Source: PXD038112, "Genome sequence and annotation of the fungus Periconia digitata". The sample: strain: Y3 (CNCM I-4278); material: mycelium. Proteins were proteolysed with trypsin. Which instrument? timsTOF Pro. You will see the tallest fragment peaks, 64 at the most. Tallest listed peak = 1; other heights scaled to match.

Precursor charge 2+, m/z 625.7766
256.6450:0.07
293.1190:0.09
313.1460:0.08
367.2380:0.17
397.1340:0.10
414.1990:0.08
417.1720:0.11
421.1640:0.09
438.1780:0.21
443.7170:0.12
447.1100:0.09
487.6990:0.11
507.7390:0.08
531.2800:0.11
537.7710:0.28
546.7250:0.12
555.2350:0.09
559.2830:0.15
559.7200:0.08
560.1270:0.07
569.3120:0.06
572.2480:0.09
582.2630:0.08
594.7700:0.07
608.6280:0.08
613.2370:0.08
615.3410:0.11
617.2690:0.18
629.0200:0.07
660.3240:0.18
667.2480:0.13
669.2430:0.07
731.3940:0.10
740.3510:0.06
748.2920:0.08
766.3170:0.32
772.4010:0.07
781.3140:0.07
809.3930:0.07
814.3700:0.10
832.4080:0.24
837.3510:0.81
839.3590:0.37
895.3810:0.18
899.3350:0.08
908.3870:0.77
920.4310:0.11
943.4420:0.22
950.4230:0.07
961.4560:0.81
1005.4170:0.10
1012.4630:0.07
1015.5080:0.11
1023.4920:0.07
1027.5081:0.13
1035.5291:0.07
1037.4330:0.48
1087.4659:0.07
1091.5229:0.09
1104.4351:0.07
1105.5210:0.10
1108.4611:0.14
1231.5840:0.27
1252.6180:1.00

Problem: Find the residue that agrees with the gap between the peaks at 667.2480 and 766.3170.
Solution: The gap equals 99.0690 and corresponds to valine (V), which has a residue mass of 99.0684.

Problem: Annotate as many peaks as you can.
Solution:
y3+ +MC(+57.02)K: 438.1780
y5+ +ND: 667.2480
y6+ +V: 766.3170
y7+ +A: 837.3510
y8+ +A: 908.3870
y9+ +E: 1037.4330
y10+ +A: 1108.4611
b5+: 414.1990
b11+: 1104.4351
prec-NH3++: 617.2690

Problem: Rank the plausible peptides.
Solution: AAAEAAVNDMC(+57.02)K (confidence 99%)

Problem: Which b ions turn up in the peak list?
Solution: b5 and b11.